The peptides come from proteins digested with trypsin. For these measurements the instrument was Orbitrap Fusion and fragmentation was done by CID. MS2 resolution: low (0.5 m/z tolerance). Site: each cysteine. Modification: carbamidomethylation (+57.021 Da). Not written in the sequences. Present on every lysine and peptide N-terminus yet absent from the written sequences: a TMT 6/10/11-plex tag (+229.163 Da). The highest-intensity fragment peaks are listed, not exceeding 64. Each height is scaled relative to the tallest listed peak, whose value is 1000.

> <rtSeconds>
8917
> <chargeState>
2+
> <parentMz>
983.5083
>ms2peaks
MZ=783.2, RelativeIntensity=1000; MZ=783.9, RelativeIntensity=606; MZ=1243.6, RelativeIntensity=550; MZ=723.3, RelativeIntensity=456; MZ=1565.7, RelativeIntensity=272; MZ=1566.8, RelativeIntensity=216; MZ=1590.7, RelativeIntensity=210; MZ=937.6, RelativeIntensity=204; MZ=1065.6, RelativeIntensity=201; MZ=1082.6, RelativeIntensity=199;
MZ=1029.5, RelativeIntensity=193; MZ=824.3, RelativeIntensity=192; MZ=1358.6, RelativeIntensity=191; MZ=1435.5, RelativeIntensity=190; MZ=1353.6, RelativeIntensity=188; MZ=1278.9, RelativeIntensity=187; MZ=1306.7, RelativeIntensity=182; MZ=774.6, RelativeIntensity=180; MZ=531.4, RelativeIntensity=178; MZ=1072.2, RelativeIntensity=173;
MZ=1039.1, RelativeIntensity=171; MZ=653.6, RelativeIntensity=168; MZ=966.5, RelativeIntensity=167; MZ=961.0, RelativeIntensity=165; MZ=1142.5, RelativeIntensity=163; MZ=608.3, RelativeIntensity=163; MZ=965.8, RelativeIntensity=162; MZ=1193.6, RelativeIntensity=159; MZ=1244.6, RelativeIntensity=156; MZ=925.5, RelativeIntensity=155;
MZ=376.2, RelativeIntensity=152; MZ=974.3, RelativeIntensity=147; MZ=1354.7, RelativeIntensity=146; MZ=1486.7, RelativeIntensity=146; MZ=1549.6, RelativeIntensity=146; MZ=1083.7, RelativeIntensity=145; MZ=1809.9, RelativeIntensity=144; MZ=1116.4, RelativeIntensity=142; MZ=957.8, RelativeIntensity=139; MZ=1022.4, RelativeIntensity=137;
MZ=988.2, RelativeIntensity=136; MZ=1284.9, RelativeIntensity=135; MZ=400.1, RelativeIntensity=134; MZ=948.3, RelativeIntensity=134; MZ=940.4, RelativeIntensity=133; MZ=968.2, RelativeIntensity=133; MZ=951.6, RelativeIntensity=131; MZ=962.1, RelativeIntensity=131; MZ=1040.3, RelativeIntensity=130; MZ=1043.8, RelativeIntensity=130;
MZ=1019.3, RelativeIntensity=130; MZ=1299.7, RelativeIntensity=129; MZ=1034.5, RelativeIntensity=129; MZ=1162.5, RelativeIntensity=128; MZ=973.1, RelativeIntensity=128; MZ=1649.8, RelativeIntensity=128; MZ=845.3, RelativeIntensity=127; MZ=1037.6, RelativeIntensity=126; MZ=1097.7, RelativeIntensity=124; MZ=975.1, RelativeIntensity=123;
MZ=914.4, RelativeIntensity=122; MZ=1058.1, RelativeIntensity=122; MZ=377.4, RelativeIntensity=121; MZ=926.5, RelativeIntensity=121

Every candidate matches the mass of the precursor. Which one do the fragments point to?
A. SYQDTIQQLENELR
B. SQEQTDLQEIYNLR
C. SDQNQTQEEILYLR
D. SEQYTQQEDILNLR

Result: A, SYQDTIQQLENELR.

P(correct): 0.99
Fragment matches: 531.4 (y4), 1029.5 (y8), 1142.5 (y9 +I), 1243.6 (y10 +T), 1358.6 (y11 +D), 1486.7 (y12 +Q), 1649.8 (y13 +Y), 608.3 (b3 +SYQ), 723.3 (b4 +D), 824.3 (b5 +T), 937.6 (b6 +I), 1065.6 (b7 +Q), 1193.6 (b8 +Q), 1306.7 (b9 +L), 1435.5 (b10 +E), 1549.6 (b11 +N), 400.1 (y3-NH3), 974.3 (prec-H2O++), 1244.6 (y10 isotope)